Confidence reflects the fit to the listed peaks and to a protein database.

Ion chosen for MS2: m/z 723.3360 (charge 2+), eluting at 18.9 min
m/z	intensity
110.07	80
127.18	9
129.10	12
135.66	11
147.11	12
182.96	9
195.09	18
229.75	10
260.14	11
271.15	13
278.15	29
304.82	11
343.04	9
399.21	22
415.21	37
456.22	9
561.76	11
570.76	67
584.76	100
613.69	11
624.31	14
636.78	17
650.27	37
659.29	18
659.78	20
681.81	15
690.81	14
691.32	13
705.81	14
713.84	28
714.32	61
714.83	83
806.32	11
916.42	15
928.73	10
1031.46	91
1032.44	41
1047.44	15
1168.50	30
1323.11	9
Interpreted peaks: 147.11 y1, 278.15 y2, 415.21 y3, 659.29 y5, 1047.44 y8, 271.15 b2, 399.21 b3, 624.31 b5, 916.42 b7, 1031.46 b8, 1168.50 b9, 584.76 b9^2, 650.27 b10^2, 129.10 y1-H2O, 260.14 y2-H2O, 714.32 prec-H2O^2, 714.83 prec-NH3^2, 110.07 H immonium
Proposed peptide: NRQPQYEDHMK
Chance of being right: 0.99
Modified residues: none | Elemental formula: C60H92N20O20S | Error: +3.9 ppm | Intensity explained: 65% | Bonds covered: 8 of 10 | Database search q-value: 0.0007

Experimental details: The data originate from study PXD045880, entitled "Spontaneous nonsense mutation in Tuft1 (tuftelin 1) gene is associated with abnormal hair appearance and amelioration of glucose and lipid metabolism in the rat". The sample analysed here came from Rattus norvegicus. The sample: strain: BXH6 recombinant inbred; material: liver; genotype: wild type. Protein digestion was performed with trypsin. Data were collected with HCD fragmentation on Orbitrap Exploris 480.